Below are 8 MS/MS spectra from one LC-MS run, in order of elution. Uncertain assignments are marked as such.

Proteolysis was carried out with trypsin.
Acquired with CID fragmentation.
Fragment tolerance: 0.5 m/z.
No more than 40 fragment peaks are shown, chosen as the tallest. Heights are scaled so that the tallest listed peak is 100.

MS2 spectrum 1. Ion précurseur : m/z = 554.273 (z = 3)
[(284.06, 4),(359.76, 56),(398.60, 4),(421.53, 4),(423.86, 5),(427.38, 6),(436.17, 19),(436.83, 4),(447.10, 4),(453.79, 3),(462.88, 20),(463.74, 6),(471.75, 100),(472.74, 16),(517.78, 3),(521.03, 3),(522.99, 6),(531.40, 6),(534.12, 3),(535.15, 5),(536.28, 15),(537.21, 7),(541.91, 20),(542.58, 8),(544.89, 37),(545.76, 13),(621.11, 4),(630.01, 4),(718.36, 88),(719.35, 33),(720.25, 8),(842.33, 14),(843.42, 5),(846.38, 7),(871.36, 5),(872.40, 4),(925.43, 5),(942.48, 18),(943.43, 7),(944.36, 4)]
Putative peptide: QIASQASQGAPSSSNAR at M+1
Confidence: near certain, 99%
Modifications: none
Theoretical neutral mass: 1658.7972 Da
Precursor neutral mass: 1659.797 Da (M+1 peak)
Assignments: 471.75: b10++ | 718.36: y7 | 359.76: y7++ | 719.35: y7 isotope | 462.88: b10-H2O++ | 436.17: b9++ | 942.48: b10 | 943.43: b10 isotope | 846.38: y9 | 531.40: y11++ | 423.86: y9++ | 871.36: b9 | 447.10: y4 | 534.12: y5

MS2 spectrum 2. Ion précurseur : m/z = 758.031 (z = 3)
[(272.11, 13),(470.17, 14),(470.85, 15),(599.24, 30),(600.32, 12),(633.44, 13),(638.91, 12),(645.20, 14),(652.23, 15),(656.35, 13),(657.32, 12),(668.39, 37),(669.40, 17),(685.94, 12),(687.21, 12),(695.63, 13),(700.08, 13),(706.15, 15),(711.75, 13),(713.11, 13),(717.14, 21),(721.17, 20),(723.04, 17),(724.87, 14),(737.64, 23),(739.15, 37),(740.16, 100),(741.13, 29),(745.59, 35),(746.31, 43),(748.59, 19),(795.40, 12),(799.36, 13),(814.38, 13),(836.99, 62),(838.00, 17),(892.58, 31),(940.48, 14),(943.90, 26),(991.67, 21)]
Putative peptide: ELINPEVTVTMTENTPDDPR at M+1
Confidence: very likely, 90%
Modifications: none
Theoretical neutral mass: 2270.0736 Da
Precursor neutral mass: 2271.071 Da (M+1 peak)
Assignments: 836.99: b15++ | 739.15: y13++ | 892.58: y16-H2O++ | 599.24: y5 | 991.67: b18-H2O++ | 470.17: b4 | 814.38: y7 | 272.11: y2 | 795.40: b7 | 638.91: y11++ | 600.32: y5 isotope

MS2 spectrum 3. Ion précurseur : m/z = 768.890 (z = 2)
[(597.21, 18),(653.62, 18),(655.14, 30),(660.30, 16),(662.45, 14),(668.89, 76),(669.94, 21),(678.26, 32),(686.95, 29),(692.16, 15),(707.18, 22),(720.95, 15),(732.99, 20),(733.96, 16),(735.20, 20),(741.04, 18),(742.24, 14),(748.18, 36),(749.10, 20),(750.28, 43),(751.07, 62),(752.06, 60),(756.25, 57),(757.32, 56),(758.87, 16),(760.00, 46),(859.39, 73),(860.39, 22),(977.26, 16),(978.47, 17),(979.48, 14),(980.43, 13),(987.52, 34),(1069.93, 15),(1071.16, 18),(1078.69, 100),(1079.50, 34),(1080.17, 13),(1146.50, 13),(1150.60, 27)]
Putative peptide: SIWYQPEEIFPK
Confidence: likely, 80%
Precursor neutral mass: 1535.765 Da
Assignments: 668.89: y10++ | 859.39: y7 | 760.00: p-H2O++ | 987.52: y8 | 678.26: b5 | 1150.60: y9 | 860.39: y7 isotope | 660.30: b5-H2O | 1146.50: b9

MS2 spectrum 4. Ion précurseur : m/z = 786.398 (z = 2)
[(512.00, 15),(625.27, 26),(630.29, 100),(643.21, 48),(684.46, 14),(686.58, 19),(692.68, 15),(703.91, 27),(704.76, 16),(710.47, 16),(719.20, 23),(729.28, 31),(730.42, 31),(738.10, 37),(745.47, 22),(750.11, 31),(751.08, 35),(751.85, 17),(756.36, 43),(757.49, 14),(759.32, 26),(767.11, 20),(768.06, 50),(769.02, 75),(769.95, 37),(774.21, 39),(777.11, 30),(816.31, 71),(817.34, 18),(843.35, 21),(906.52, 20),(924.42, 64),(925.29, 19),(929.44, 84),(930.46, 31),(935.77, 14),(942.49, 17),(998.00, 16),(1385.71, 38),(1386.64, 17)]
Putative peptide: SVDDLILSVGSGGGGAPA
Confidence: very likely, 90%
Modifications: none
Theoretical neutral mass: 1570.7839 Da
Precursor neutral mass: 1570.781 Da
Assignments: 630.29: y9 | 929.44: y12 | 816.31: y11 | 924.42: b9-H2O | 643.21: b6 | 756.36: b7 | 1385.71: y16 | 930.46: y12 isotope | 729.28: y10 | 625.27: b6-H2O | 843.35: b8 | 925.29: b9-H2O isotope | 817.34: y11 isotope | 1386.64: y16 isotope | 942.49: b9 | 757.49: b7 isotope

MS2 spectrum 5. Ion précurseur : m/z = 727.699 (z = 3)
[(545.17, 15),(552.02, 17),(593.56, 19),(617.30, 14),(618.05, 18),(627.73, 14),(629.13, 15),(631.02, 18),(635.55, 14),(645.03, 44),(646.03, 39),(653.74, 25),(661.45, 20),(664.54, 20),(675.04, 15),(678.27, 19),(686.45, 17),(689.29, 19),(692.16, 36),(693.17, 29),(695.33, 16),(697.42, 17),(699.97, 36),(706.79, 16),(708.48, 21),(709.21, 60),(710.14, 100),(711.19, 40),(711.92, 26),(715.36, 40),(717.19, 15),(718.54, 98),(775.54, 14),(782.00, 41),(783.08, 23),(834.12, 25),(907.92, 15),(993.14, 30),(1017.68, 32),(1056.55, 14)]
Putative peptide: PVGNFFAFDMPLLYVHGEK
Confidence: toss-up, 45%
Precursor neutral mass: 2180.075 Da
Assignments: 715.36: b7-H2O or y6-NH3 | 993.14: y17++ | 834.12: y14++ | 907.92: y15++

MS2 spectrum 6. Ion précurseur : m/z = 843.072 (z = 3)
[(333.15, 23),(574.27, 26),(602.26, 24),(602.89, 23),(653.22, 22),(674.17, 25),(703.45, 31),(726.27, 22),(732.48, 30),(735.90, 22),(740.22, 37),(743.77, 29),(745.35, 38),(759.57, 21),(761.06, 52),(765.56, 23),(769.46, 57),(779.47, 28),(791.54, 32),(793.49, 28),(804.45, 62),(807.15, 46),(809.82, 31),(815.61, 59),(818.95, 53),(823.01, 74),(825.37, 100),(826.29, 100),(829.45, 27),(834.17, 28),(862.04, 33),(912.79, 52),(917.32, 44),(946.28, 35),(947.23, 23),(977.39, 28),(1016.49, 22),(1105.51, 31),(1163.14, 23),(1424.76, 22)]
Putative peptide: DVGGQFSLFDGSITGVNEELQEGK at M+1
Confidence: very likely, 90%
Modifications: none
Theoretical neutral mass: 2525.1922 Da
Precursor neutral mass: 2526.194 Da (M+1 peak)
Assignments: 804.45: b8 | 912.79: b18++ | 946.28: y8 | 862.04: y16++ | 703.45: y6 | 1105.51: b11-H2O | 732.48: b15-H2O++ | 779.47: y15-H2O++ | 977.39: b19++ | 574.27: y5 | 674.17: b7-NH3 | 602.26: y11++ | 333.15: y3 | 947.23: y8 isotope | 653.22: b13-H2O++ | 1424.76: b14

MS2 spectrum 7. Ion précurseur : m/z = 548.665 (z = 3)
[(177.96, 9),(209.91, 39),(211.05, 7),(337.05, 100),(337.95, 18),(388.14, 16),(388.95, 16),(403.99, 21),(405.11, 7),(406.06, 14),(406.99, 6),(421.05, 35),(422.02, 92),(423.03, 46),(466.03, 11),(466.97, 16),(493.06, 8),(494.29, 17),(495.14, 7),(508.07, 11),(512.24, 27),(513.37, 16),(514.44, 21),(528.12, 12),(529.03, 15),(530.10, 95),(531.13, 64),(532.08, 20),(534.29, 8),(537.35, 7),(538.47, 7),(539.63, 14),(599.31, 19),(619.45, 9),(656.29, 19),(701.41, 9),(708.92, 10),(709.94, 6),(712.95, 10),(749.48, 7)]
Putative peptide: LILPPLLNLYSSATK at M+1
Confidence: very likely, 85%
Modifications: none
Theoretical neutral mass: 1641.9705 Da
Precursor neutral mass: 1642.973 Da (M+1 peak)
Assignments: 656.29: y6 | 494.29: b9++ | 388.14: y4-H2O | 406.06: y4 | 708.92: y13++ | 619.45: b11++ or a6 | 493.06: y5 | 534.29: b5

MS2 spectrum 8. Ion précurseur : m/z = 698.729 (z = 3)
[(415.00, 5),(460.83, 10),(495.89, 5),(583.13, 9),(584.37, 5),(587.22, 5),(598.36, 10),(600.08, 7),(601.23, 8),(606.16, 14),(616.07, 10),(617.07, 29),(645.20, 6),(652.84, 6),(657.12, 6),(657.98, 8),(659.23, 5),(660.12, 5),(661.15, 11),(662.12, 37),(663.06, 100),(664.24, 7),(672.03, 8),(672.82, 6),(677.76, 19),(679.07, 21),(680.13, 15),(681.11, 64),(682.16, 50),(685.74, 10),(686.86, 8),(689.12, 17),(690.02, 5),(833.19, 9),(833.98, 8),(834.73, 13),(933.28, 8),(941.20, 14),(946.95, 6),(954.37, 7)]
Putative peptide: none found
Precursor neutral mass: 2093.165 Da